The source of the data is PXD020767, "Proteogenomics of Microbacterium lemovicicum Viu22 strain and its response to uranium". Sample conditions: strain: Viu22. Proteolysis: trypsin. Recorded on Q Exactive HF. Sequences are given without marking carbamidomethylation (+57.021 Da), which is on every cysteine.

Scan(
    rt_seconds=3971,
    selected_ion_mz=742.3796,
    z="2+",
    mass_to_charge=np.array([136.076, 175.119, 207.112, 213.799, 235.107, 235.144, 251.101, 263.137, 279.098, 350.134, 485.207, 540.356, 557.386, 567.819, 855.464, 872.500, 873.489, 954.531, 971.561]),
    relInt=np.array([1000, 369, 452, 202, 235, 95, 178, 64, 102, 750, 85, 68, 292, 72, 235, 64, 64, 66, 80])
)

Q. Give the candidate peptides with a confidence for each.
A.
#1 YADYVAEDIRIR: 99%

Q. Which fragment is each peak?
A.
m/z 136.076: Y immonium
m/z 175.119: y1
m/z 207.112: a2
m/z 235.107: b2
m/z 235.144: YV-CO internal
m/z 251.101: DY-CO internal
m/z 263.137: YV internal
m/z 279.098: DY internal
m/z 350.134: b3
m/z 540.356: y4-NH3
m/z 557.386: y4
m/z 567.819: y9 2+
m/z 855.464: y7-NH3
m/z 872.500: y7
m/z 954.531: y8-NH3
m/z 971.561: y8

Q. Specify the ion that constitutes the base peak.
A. m/z 136.076 is assigned as Y immonium, that is, the immonium ion of tyrosine.

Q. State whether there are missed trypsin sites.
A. After R10; 1 in total.

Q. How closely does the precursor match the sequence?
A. Calc. m/z 742.3806, error -1.4 ppm.

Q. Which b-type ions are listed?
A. b2 and b3.